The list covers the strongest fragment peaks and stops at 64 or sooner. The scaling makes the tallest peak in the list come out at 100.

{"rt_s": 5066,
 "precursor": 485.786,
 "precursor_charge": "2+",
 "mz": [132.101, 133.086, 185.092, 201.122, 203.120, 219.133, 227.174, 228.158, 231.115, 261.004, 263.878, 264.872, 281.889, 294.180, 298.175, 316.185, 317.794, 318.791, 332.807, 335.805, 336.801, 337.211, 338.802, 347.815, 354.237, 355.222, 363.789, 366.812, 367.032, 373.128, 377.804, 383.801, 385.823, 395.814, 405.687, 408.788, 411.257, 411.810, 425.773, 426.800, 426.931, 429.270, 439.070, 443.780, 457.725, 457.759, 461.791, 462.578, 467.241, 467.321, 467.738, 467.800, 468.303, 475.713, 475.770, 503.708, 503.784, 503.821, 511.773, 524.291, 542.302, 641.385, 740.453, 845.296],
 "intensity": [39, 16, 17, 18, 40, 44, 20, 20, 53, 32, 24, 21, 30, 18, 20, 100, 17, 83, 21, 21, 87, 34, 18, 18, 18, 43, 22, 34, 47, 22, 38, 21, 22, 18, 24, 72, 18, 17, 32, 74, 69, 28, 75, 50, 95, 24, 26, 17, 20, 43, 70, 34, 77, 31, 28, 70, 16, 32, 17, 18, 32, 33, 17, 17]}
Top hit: VMIPTLPSI (prob. 98%)
Mods: none
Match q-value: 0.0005
Organism: Homo sapiens
Neutral mass: 969.557 Da
Order not shown by the fragments: V1-M2, I3-T5
Matched peaks:
y1+	132.101
y2-H2O+	201.122
a2+	203.120
y2+	219.133
b2+	231.115
y3-H2O+	298.175
y3+	316.185
y4-H2O+	411.257
y4+	429.270
b5-H2O+	524.291
b5+	542.302
y7+	740.453

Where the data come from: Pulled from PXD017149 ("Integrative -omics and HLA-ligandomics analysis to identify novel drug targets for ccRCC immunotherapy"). The sample material stems from Homo sapiens. Experimental condition: material: tumor tissue; clinical group: clear cell renal cell carcinoma; extract: HLA class I peptides (W6/32 immunoprecipitation). The analysis was done without digesting the sample with a protease. Precursors were fragmented using HCD; instrument: LTQ Orbitrap.